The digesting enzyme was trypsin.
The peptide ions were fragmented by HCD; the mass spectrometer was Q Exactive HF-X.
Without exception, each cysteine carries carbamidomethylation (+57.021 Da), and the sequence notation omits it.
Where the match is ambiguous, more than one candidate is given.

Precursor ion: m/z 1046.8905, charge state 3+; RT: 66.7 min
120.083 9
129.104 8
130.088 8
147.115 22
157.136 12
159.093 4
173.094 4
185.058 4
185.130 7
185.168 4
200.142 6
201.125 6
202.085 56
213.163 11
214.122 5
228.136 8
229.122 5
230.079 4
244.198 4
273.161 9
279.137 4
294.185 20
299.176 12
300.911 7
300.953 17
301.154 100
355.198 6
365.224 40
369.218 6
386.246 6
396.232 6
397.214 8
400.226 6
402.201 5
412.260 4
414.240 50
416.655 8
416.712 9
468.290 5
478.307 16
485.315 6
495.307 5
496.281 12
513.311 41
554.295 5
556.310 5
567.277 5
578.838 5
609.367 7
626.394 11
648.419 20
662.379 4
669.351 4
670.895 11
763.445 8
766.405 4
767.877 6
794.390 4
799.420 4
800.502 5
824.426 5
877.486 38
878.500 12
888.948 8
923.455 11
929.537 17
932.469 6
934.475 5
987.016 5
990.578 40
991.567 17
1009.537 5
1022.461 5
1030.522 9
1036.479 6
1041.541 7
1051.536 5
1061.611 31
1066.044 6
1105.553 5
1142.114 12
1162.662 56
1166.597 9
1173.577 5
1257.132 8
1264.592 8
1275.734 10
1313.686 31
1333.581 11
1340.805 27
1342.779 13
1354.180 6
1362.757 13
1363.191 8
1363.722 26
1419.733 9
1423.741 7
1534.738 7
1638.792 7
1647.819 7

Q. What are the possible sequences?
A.
1. SNVLVLDDPTN(deam)HLDLESITALNDGLIAFK (confidence 0.90)

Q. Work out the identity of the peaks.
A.
  120.083 imm(F)
  129.104 y1-18
  130.088 y1-17
  147.115 y1
  157.136 internal AL-28
  173.094 internal TA
  185.058 b2-17
  185.130 internal AL
  185.168 internal VL-28
  200.142 internal LN-28
  201.125 internal SI
  202.085 b2
  213.163 internal VL
  214.122 internal NV
  228.136 internal LN
  229.122 internal LD
  230.079 internal ND
  273.161 a3
  294.185 y2
  299.176 internal ALN
  301.154 b3
  365.224 y3
  386.246 a4
  396.232 b4-18
  397.214 b4-17
  400.226 internal TALN
  414.240 b4
  478.307 y4
  485.315 a5
  496.281 b5-17
  513.311 b5
  609.367 b6-17
  626.394 b6
  648.419 y6
  763.445 y7
  767.877 b14^2+
  824.426 b15^2+
  877.486 y8
  888.948 b16^2+
  923.455 b17-18^2+
  932.469 b17^2+
  990.578 y9
  1030.522 b19-18^2+
  1061.611 y10
  1066.044 b20-18^2+
  1142.114 y21^2+
  1162.662 y11
  1257.132 y23^2+
  1275.734 y12
  1313.686 y24^2+
  1419.733 b13
  1534.738 b14

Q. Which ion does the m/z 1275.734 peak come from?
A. At m/z 1275.734: y12, corresponding to the last 12 residues (ITALNDGLIAFK), charge 1+.

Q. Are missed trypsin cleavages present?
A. None were missed.

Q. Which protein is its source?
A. ABC-F family ATPase (CKN69_04110, A0A2R7ZUQ6, Carnobacterium divergens), residues 459 to 487 (shared; other genes: 1).

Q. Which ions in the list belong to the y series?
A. y1, y2, y3, y4, y6, y7, y8, y9, y10, y11, y12, y21, y23 and y24.